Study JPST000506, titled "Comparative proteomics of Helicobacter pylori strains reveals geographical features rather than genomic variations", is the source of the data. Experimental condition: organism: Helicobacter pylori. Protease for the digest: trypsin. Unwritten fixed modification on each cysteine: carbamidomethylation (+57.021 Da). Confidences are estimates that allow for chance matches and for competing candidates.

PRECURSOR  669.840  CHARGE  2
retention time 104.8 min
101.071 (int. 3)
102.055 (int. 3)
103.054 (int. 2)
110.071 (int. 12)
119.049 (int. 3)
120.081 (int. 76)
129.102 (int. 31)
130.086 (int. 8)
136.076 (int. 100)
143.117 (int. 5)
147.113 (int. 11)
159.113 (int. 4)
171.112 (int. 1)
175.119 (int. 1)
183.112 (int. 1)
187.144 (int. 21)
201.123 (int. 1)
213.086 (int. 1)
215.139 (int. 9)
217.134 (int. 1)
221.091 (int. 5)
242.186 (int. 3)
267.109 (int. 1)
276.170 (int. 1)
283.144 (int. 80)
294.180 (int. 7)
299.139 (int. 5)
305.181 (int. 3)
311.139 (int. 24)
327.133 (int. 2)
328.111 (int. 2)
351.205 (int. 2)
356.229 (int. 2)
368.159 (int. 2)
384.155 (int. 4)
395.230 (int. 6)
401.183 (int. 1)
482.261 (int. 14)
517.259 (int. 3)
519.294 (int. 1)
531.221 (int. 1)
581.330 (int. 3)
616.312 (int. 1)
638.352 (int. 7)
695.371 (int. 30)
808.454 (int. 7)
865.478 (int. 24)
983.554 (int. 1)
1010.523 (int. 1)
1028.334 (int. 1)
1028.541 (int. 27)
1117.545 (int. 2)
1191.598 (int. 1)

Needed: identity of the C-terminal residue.
Lysine (K).

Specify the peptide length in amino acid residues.
A total of 12 residues.

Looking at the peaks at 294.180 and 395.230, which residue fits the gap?
Between the peaks lies a gap of 101.050, matching threonine (T), for which the residue mass is 101.048.

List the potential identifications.
FYYGIGGVSTFK 99%

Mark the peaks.
- 147.113: y1+ +K
- 294.180: y2+ +F
- 395.230: y3+ +T
- 482.261: y4+ +S
- 581.330: y5+ +V
- 638.352: y6+ +G
- 695.371: y7+ +G
- 808.454: y8+ +I
- 865.478: y9+ +G
- 1028.541: y10+ +Y
- 1191.598: y11+ +Y
- 311.139: b2+ +FY
- 531.221: b4+ +YG
- 129.102: y1-H2O+
- 130.086: y1-NH3+
- 276.170: y2-H2O+
- 1010.523: y10-H2O+
- 283.144: a2+
- 143.117: int(GI-CO)
- 171.112: int(GI)
- 221.091: int(YG)
- 299.139: int(YY-CO)
- 327.133: int(YY)
- 384.155: int(YYG)
- 120.081: imm F
- 136.076: imm Y

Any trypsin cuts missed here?
It has none.

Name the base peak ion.
The annotation at m/z 136.076 is imm Y, which stands for the immonium ion of tyrosine.

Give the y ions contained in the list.
y1, y2, y3, y4, y5, y6, y7, y8, y9, y10 and y11.

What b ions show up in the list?
b2 and b4.